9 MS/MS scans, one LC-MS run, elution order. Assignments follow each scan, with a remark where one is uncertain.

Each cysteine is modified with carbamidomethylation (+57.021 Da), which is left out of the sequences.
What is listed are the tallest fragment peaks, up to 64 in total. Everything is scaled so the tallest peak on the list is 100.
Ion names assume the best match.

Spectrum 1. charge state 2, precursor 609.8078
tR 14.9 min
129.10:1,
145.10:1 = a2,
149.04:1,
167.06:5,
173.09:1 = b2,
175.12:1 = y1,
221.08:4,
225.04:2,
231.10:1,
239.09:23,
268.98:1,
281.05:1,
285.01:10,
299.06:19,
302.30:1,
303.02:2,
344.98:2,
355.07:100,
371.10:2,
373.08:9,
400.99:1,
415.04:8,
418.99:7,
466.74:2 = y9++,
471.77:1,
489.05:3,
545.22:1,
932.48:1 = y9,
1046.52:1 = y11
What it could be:
1. TAGGPSSQSSAIR, favoured

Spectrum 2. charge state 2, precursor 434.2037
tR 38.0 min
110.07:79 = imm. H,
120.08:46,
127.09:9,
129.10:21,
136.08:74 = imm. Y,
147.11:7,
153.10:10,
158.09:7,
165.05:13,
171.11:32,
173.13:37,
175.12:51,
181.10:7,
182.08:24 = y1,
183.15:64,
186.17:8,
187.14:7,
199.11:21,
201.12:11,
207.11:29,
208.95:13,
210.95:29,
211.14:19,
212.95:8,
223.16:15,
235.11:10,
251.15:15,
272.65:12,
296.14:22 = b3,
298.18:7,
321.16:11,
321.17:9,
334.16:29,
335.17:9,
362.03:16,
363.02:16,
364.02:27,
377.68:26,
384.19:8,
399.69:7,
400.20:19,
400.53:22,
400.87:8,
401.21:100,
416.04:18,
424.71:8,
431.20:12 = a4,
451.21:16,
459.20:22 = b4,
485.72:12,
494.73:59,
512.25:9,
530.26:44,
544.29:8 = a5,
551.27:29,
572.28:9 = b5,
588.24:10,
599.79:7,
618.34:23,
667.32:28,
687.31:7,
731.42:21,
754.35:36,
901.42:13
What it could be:
1. GTHYINY, uncertain

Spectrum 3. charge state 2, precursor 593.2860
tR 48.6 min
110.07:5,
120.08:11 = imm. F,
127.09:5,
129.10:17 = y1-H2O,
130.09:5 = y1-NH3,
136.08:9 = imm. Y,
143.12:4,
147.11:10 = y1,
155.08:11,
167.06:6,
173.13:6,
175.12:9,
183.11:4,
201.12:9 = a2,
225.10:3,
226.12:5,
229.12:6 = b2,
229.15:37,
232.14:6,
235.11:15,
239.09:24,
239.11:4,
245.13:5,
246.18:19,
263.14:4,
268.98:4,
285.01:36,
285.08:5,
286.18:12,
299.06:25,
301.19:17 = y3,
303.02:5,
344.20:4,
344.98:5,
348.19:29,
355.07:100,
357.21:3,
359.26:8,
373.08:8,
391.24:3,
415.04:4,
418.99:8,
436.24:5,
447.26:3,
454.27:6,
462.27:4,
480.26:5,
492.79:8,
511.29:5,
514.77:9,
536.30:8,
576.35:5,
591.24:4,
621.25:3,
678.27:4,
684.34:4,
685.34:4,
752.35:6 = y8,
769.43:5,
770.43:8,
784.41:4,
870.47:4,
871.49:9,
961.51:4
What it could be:
1. LDGFSSGGYPGK at M+1, uncertain

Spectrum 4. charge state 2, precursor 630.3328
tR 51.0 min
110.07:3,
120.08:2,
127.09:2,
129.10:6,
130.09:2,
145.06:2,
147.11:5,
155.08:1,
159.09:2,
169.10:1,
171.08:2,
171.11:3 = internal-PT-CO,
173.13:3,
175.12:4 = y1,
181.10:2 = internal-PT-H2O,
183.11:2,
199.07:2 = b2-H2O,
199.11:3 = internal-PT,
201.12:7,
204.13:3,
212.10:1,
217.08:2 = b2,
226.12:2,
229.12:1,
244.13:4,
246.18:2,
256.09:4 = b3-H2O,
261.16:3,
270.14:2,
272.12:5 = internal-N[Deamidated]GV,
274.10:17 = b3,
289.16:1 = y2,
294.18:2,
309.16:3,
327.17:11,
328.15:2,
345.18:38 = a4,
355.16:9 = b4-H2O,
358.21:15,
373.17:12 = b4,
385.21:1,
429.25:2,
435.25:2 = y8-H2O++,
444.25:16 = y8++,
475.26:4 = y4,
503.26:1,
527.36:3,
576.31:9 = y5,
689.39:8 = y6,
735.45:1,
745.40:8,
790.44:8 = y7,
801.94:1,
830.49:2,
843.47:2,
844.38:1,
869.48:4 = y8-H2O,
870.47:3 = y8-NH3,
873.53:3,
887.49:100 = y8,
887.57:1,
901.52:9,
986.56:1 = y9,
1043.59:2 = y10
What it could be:
1. TN[Deamidated]GVPTLTSVNR, secure
Mods: deamidation on N2
Calculated mass: 1258.6517 Da
Protein: Perilipin (A0A0F7SR49)
Residues the ladder does not order: T1-N2, S9-V10

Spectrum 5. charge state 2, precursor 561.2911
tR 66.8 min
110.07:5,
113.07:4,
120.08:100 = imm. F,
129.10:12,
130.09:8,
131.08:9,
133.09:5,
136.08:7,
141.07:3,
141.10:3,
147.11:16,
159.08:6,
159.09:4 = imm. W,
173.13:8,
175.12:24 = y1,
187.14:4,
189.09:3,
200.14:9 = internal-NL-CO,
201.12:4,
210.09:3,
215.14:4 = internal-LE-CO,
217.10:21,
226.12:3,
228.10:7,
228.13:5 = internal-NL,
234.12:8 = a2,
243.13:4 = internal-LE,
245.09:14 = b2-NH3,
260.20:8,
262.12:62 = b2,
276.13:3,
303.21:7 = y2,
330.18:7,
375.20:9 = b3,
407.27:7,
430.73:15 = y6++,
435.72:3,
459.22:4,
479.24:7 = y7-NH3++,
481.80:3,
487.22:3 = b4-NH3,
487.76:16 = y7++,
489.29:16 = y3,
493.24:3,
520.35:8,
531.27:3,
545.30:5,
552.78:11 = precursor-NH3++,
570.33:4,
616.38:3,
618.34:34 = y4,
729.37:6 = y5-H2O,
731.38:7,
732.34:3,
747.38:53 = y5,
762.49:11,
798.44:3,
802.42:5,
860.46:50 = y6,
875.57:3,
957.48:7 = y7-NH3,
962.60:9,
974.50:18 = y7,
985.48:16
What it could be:
1. FNLEEWKR, secure
Mods: none
Calculated mass: 1120.5665 Da
Protein: Translation elongation factor EF-1 gamma (A0A0F7SRQ0)
Peptide ends: one end was not made by the enzyme
Residues the ladder does not order: none

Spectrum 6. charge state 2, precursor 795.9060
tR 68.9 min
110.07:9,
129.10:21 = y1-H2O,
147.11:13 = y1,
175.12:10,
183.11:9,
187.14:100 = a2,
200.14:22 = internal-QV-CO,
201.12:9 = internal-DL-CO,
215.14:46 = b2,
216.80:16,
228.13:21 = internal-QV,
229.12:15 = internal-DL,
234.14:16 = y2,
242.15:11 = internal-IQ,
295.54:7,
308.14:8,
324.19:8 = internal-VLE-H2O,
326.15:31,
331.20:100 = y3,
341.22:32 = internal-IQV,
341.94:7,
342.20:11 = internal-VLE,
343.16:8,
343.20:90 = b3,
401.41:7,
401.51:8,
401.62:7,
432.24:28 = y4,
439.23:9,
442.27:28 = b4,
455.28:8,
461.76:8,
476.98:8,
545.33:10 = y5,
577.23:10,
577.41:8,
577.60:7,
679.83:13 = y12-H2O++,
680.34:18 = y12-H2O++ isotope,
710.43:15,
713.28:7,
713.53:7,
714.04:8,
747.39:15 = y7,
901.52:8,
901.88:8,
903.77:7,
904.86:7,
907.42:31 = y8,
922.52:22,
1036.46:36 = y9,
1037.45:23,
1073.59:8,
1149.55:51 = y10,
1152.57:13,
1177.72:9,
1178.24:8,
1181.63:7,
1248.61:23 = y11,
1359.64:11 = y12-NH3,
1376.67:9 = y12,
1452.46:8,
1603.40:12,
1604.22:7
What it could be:
1. TIQVLECSDLTPSK, secure
Mods: only the fixed ones
Calculated mass: 1589.7971 Da
Protein: Acid phosphatase (A0A0F7SV22)
Peptide ends: one end was not made by the enzyme
Residues the ladder does not order: T1-I2, S8-D9

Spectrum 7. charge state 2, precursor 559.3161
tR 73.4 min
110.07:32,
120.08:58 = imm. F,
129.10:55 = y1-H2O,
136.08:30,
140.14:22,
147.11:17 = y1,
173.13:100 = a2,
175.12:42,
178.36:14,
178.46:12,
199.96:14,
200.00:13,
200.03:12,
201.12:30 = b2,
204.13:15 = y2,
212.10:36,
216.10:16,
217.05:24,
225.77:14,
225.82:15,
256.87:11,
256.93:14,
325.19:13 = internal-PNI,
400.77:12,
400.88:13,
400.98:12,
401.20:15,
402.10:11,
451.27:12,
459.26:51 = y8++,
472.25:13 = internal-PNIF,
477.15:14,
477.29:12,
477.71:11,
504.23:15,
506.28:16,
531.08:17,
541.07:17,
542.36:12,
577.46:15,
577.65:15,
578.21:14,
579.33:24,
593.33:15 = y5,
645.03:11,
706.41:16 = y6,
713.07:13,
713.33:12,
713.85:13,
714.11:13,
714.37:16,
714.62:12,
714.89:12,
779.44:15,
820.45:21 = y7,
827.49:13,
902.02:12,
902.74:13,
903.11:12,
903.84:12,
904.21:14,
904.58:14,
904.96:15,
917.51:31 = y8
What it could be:
1. TVPNIFIQ[Deamidated]GK, probable
Mods: deamidation on Q8
Calculated mass: 1116.6179 Da
Residues the ladder does not order: T1-V2, F6-Q8

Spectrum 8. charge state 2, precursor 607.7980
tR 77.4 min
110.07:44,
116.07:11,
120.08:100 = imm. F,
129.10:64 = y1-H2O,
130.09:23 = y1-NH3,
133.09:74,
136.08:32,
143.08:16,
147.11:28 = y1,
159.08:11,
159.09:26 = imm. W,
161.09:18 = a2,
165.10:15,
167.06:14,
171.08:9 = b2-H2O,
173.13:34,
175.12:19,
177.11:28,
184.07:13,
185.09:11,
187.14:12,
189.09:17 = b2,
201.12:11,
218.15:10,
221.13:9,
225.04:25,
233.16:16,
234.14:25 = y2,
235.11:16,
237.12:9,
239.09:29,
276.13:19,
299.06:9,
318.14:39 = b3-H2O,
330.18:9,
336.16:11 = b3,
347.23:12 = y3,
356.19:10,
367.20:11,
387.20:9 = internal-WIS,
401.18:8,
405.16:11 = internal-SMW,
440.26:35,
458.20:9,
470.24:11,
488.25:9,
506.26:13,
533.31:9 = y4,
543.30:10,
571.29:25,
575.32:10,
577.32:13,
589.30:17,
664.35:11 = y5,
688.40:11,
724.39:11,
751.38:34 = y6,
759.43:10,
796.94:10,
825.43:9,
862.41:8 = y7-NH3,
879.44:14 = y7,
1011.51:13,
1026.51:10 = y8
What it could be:
1. STFQSMWISK, secure
Mods: none
Calculated mass: 1213.5801 Da
Peptide ends: one end was not made by the enzyme
Residues the ladder does not order: S1-T2

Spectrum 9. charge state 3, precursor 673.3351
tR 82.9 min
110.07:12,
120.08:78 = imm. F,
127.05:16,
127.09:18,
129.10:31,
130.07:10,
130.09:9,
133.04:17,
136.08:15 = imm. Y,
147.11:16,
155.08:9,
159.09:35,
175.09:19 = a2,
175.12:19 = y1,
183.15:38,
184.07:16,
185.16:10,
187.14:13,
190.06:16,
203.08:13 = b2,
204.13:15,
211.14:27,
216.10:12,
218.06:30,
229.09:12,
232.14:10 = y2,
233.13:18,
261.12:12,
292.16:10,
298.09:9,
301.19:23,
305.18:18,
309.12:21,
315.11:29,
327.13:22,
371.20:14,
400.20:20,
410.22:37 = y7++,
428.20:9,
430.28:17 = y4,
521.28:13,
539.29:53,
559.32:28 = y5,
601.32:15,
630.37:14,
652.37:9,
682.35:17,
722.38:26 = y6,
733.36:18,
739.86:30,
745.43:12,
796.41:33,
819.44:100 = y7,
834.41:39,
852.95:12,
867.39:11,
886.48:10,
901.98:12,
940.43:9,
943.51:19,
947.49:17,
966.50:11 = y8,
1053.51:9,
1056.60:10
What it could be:
1. AMEK[GG]AFGTTFPYEVVGR at M+1, secure
Mods: a diglycine remnant of ubiquitin on K4
Calculated mass: 2015.9775 Da
Protein: UDP-glucose 4-epimerase (A0A0F7SJH6)
Residues the ladder does not order: A1-M2, E3-T9

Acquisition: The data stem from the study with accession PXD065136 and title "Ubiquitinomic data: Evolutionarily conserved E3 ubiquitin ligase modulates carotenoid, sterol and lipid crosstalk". The sample was prepared from Phaffia rhodozyma. The study asks how the E3 ubiquitin ligase PTR1 regulates carotenoid, sterol and lipid metabolism in the astaxanthin-producing yeast Xanthophyllomyces dendrorhous. Ubiquitinated peptides from wild-type strain CBS 6938 cells were compared with those from a PTR1-disrupted mutant. The protease used was trypsin. Instrument and fragmentation method: Q Exactive HF-X, HCD.